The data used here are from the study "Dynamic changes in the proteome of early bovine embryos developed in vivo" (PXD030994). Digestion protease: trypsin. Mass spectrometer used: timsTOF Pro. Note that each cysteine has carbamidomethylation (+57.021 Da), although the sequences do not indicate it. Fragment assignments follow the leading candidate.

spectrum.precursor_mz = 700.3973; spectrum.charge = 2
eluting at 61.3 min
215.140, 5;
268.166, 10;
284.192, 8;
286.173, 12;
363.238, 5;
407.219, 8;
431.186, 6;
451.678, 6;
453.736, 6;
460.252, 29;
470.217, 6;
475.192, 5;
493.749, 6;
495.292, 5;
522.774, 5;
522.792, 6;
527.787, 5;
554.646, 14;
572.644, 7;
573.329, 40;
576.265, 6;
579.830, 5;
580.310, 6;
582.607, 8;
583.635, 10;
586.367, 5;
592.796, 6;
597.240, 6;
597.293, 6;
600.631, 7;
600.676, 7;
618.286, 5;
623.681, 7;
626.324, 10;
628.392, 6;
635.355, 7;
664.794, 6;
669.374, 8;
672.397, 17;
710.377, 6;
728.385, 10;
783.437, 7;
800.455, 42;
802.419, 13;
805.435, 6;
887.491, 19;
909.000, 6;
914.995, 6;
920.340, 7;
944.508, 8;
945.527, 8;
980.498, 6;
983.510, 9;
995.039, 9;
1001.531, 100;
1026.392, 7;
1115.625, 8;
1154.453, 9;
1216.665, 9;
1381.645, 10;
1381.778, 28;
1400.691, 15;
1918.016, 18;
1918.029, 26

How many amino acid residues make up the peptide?
14 residues in total.

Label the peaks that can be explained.
460.252 → y4
573.329 → y5 +L
672.397 → y6 +V
800.455 → y7 +Q
887.491 → y8 +S
944.508 → y9 +G
1001.531 → y10 +G
286.173 → b3 +LAT
728.385 → b8
983.510 → y10-18
268.166 → b3-18
495.292 → b6-18
710.377 → b8-18
284.192 → int(LGL)

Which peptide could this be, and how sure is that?
LATLGGSQVLGLDR [very strong]

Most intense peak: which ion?
The peak at m/z 1001.531 is y10: the last 10 residues (GGSQVLGLDR), charge 1+.